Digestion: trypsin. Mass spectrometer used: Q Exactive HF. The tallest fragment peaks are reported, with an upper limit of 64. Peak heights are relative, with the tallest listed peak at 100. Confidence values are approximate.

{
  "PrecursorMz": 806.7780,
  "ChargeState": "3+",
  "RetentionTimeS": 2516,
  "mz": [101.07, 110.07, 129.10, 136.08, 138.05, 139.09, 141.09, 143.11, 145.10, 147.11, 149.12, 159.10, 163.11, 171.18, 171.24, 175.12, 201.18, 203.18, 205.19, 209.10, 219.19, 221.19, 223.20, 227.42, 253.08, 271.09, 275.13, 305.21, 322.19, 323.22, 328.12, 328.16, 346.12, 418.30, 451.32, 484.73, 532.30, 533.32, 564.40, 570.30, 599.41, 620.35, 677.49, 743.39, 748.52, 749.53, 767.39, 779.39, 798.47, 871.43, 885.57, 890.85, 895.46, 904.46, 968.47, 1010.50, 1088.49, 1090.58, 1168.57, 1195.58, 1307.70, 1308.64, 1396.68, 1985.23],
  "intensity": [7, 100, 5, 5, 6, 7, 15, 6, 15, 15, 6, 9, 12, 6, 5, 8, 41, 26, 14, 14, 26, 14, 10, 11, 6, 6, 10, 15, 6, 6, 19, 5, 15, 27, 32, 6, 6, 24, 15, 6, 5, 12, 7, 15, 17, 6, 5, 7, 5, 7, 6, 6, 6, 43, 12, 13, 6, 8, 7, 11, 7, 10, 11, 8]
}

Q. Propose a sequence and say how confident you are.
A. [iTRAQ8plex]-LDSFQDTGIDHHALLK[iTRAQ8plex]
Estimated probability: 99%
Lower-ranked matches: -

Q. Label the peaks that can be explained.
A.
451.32 y1
564.40 y2
677.49 y3
748.52 y4
885.57 y5
418.30 b1
533.32 b2
620.35 b3
895.46 b5
1010.50 b6
1168.57 b8
1396.68 b10
871.43 b13^2
322.19 int. HAL
101.07 Imm-Q
110.07 Imm-H
305.21 cleaved tag

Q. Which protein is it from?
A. Nucleobindin 2 (NUCB2, A0A452G1R9), residues 122 to 137.